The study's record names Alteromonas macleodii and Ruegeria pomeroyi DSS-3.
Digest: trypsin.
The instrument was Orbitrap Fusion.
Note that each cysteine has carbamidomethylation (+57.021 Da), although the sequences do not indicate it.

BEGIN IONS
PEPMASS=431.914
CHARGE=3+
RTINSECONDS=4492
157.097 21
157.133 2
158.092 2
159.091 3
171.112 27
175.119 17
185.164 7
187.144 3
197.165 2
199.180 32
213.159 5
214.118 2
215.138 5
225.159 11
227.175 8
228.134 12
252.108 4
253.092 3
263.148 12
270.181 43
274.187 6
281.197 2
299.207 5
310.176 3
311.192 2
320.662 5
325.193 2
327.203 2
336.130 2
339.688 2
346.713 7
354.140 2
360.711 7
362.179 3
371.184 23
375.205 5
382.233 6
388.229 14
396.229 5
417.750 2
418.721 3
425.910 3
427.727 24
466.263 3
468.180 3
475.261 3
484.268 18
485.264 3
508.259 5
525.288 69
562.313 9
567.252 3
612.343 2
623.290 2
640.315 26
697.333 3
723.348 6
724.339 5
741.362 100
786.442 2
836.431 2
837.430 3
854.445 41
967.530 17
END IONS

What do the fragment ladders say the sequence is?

Converting the precursor at m/z 431.914 (3+) to neutral mass gives 1292.720 Da.

The y ladder begins at 19.018 (water plus a proton) and is read from the C-terminus:
y1 175.119: +156.101 = R
y2 274.187: +99.068 = V
y3 388.229: +114.042 = N
y4 525.288: +137.059 = H
y5 640.315: +115.027 = D
y6 741.362: +101.047 = T
y7 854.445: +113.083 = L/I
y8 967.530: +113.085 = L/I
Delta mass, final y ion to intact peptide (MH+): 326.20 = residues not identified by this step

We read the b series from the N-terminus, starting from a proton (1.007):
b2 171.112: +170.105 = a gap (could be A + V, or G + L/I, in either order)
b3 228.134: +57.022 = G
b4 327.203: +99.069 = V

These steps get as far as (170.105 Da)GVLLTDHNVR, leaving the gaps open. L stands for leucine or isoleucine, which have the same mass.

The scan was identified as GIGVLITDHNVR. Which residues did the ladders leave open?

- GI: calculated 170.106, observed 170.105
The whole peptide comes to 1292.720 Da, against 1292.720 measured.

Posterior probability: 99%
Ion assignments:
157.097 internal GV
158.092 y1-NH3
171.112 b2
175.119 y1
185.164 internal VL-CO
187.144 internal IT-CO
199.180 internal LI-CO
213.159 internal VL
214.118 internal NV
215.138 internal IT
227.175 internal LI
228.134 b3
252.108 internal HN
253.092 internal DH
263.148 y4++
270.181 internal IGV
274.187 y2
299.207 a4
320.662 y5++
327.203 b4
336.130 internal TDH-H2O
354.140 internal TDH
362.179 y6-H2O++
371.184 y6++
388.229 y3
418.721 y7-H2O++
425.910 parent-H2O+++
427.727 y7++
468.180 internal TDHN
475.261 y8-H2O++
484.268 y8++
508.259 y4-NH3
525.288 y4
562.313 y10++
623.290 y5-NH3
640.315 y5
723.348 y6-H2O
724.339 y6-NH3
741.362 y6
836.431 y7-H2O
854.445 y7
967.530 y8